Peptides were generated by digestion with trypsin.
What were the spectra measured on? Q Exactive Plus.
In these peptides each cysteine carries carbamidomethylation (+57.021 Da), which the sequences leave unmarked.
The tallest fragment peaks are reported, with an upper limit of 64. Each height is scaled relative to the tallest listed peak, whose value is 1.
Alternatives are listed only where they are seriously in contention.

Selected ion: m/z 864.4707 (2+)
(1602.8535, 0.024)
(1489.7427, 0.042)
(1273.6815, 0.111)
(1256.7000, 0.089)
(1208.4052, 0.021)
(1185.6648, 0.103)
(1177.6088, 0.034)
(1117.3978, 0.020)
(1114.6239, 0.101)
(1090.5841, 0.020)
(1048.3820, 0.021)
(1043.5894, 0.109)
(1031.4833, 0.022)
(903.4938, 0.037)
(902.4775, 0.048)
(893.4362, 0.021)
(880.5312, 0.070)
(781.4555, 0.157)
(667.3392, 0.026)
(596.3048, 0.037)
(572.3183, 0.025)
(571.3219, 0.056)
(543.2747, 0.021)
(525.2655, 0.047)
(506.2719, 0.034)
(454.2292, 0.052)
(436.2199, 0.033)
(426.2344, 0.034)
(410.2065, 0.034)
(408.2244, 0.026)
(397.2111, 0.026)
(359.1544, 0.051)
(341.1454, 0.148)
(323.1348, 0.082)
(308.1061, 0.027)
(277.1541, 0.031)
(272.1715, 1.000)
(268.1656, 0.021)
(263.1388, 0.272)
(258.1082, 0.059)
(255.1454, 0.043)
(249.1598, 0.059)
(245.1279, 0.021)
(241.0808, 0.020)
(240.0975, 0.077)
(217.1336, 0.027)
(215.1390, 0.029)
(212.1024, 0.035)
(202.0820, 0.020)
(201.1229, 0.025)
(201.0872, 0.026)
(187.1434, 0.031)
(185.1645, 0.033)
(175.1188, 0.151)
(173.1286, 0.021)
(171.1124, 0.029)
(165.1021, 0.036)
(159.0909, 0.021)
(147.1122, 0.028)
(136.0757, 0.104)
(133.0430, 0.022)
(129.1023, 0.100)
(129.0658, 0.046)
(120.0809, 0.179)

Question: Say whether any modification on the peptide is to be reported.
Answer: Nope.

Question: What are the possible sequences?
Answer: EQTLAAAYVPVVVDPR (confident, 99%)

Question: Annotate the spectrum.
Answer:
imm. Y	136.08
y_1+	175.12
TL-CO internal	187.14
TL internal	215.14
b_2-H2O+	240.10
b_2-NH3+	241.08
y_2-NH3+	255.15
b_2+	258.11
YV internal	263.14
y_2+	272.17
b_3-H2O+	341.15
b_3+	359.15
b_4-H2O+	454.23
b_5-H2O+	525.27
b_5+	543.27
b_6-H2O+	596.30
b_7-H2O+	667.34
y_7+	781.46
y_8+	880.53
y_9+	1043.59
y_10+	1114.62
y_11+	1185.66
y_12+	1256.70

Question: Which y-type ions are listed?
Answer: y1, y2, y7, y8, y9, y10, y11 and y12.

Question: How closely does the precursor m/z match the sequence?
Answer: +0.8 ppm, based on a calculated m/z of 864.4700.

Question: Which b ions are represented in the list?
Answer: b2, b3 and b5.